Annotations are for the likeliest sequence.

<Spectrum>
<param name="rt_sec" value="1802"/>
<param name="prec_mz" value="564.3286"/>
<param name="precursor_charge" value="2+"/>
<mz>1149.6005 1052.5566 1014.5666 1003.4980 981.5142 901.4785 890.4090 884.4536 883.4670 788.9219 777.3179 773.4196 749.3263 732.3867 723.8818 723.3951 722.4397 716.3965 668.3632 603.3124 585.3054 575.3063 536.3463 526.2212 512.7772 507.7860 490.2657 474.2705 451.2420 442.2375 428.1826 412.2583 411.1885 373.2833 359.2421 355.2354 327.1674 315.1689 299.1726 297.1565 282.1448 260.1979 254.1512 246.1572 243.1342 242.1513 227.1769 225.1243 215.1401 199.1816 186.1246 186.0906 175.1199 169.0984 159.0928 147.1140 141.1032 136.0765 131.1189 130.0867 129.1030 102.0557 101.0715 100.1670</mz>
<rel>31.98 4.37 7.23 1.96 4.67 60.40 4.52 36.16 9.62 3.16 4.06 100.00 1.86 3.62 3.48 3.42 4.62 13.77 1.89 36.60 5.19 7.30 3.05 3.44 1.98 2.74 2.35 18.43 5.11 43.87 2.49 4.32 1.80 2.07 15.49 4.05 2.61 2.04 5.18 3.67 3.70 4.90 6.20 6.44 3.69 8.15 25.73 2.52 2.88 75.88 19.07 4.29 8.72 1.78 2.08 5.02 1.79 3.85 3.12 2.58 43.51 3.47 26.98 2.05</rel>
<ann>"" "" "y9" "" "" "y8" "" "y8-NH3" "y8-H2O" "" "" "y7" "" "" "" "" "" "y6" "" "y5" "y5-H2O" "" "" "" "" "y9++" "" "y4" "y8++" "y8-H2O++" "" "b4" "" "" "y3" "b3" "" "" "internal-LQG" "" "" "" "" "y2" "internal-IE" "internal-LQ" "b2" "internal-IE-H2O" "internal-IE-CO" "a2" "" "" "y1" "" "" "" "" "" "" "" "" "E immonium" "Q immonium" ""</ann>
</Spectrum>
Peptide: LLQGIEDLAR
Match confidence: 99%
From protein: Methyl-accepting chemotaxis protein (SAMN02745219_02752, A0A1M6K0M2)
Order not fixed by the main ion series: none

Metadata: Taxon: Desulfofundulus sp. TPOSR. The sample: strain: TPOSR (DSM 110707); genome: GCF_011393055.1; material: cells; treatment: methanol (20 mM) as electron donor; time: mid-exponential phase. Digestion was done with trypsin. MS instrument: Orbitrap Exploris 480 | fragmentation: HCD.